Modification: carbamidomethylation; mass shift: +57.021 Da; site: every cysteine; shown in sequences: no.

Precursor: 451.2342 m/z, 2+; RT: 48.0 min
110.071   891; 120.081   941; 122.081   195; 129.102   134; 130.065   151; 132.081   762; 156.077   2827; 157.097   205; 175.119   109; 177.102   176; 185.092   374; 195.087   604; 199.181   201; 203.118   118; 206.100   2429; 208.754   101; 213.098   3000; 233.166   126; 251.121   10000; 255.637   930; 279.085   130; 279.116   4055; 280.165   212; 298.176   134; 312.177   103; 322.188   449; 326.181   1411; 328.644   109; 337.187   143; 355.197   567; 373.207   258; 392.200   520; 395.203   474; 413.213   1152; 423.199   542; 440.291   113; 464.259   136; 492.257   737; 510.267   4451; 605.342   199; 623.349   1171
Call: MFLPSLGH (confidence 99%)
Mods: none
Theoretical neutral mass: 900.4528 Da
Precursor mass error: +1.2 ppm
Backbone bonds with an ion: 6 of 7
Species: Homo sapiens
Neutral mass: 900.454 Da
Residues whose order the peaks leave open: M1-F2
Peak labels:
- 251.121: a2
- 510.267: y5
- 279.116: b2
- 213.098: y2
- 156.077: y1
- 326.181: y3
- 623.349: y6
- 413.213: y4
- 120.081: Imm-F
- 255.637: y5^2
- 110.071: Imm-H
- 492.257: y5-H2O
- 195.087: y2-H2O
- 355.197: internal PSLG
- 392.200: b3
- 395.203: y4-H2O
- 185.092: internal PS
- 280.165: internal LPS-H2O
- 157.097: internal PS-CO
- 605.342: y6-H2O
- 298.176: internal LPS
- 312.177: y6^2

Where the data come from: Species: Homo sapiens. MS/MS fragmentation: HCD.